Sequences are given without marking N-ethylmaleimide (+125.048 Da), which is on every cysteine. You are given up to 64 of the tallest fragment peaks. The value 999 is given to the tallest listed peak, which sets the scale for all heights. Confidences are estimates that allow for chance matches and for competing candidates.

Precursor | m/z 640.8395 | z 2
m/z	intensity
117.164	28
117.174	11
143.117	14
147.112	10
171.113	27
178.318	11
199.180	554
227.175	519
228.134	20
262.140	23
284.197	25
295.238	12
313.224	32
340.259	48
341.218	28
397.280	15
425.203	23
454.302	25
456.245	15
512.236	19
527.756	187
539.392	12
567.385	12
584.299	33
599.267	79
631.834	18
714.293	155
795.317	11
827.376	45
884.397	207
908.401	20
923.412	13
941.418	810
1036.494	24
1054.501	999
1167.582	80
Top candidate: LLLGGIDSSYDK, 99%
Elemental formula: C57H93N13O20
Monoisotopic mass: 1279.6660 Da
Bonds covered: 11 of 11
Measured neutral mass: 1279.664 Da
Residues whose order the peaks leave open: none
Fragment ions: internal-LG-28 at 143.117 | y1 at 147.112 | internal-LG at 171.113 | a2 at 199.180 | b2 at 227.175 | internal-LGG at 228.134 | y2 at 262.140 | internal-LLG at 284.197 | b3 at 340.259 | internal-LLGG at 341.218 | b4 at 397.280 | y3 at 425.203 | b5 at 454.302 | y4 at 512.236 | y10^2 at 527.756 | a6 at 539.392 | b6 at 567.385 | y11^2 at 584.299 | y5 at 599.267 | parent-18^2 at 631.834 | y6 at 714.293 | y7 at 827.376 | y8 at 884.397 | y9-18 at 923.412 | y9 at 941.418 | y10-18 at 1036.494 | y10 at 1054.501 | y11 at 1167.582

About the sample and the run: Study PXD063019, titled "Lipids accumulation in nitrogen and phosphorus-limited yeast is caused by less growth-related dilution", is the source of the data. Organisms in this study: Yarrowia lipolytica and Rhodotorula toruloides. The sample: strain: IFO0880; material: cells; method: label-free data-dependent acquisition, Orbitrap Fusion Lumos. Protein cleavage by trypsin. Peptides were fragmented with HCD.